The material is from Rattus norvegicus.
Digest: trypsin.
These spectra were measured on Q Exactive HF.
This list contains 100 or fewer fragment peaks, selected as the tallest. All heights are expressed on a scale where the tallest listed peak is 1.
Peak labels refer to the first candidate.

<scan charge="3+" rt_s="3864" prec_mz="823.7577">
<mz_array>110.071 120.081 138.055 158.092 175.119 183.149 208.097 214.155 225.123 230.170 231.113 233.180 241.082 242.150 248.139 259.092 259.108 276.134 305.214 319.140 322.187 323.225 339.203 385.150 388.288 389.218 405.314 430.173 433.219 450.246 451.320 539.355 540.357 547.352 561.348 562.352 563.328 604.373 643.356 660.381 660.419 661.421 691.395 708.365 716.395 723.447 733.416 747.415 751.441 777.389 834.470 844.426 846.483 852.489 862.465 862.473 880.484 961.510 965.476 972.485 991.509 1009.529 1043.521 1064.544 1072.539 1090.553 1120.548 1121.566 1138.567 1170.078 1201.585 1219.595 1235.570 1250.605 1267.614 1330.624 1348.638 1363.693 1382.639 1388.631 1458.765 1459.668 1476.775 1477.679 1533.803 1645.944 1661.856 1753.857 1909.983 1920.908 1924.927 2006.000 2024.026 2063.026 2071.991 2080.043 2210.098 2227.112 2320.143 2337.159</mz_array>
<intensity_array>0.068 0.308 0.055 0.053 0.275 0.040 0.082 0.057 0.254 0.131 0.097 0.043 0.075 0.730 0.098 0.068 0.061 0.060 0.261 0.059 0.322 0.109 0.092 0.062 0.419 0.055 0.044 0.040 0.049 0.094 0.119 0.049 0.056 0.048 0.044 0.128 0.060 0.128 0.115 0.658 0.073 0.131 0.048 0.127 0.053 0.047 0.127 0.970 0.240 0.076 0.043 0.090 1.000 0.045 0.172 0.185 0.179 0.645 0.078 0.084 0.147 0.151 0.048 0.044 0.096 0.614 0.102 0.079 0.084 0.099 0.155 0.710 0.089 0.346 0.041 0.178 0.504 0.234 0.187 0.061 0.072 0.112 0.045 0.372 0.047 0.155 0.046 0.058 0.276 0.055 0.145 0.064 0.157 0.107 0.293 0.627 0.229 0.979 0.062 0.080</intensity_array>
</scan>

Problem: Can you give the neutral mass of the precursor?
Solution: 2468.251 Da [(m/z − 1.00728) × 3].

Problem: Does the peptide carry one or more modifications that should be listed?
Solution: Yes, this peptide has a TMTpro tag on K6.

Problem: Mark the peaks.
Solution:
| m/z | ion |
|---|---|
| 120.081 | imm. F |
| 158.092 | y1-NH3 |
| 175.119 | y1 |
| 214.155 | a2 |
| 225.123 | b2-NH3 |
| 241.082 | int EE-H2O |
| 242.150 | b2 |
| 248.139 | int QF-CO |
| 259.092 | int EE |
| 276.134 | int QF |
| 305.214 | whole tag |
| 319.140 | int FGN |
| 322.187 | y2 |
| 339.203 | int PLQ |
| 389.218 | b3 |
| 433.219 | y3-NH3 |
| 450.246 | y3 |
| 547.352 | int NK[TMTpro] |
| 562.352 | int K[TMTpro]E |
| 563.328 | y4 |
| 604.373 | int GNK[TMTpro] |
| 643.356 | y5-NH3 |
| 660.381 | y5 |
| 691.395 | int K[TMTpro]EE |
| 733.416 | int GNK[TMTpro]E |
| 747.415 | y6 |
| 751.441 | int FGNK[TMTpro] |
| 846.483 | y7 |
| 961.510 | y8 |
| 1072.539 | y9-H2O |
| 1090.553 | y9 |
| 1170.078 | y17-NH3++ |
| 1201.585 | y10-H2O |
| 1219.595 | y10 |
| 1330.624 | y11-H2O |
| 1348.638 | y11 |
| 1459.668 | y12-H2O |
| 1477.679 | y12 |
| 1909.983 | y13 |
| 2006.000 | y14-H2O |
| 2024.026 | y14 |
| 2063.026 | y15-H2O |
| 2210.098 | y16-H2O |

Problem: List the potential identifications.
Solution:
#1 IQFGNK[TMTpro]EEEEDVSPLQFR: near certain, 99%

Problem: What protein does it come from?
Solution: Elongator complex protein 1 (Elp1, Q8VHU4), residues 486 to 503.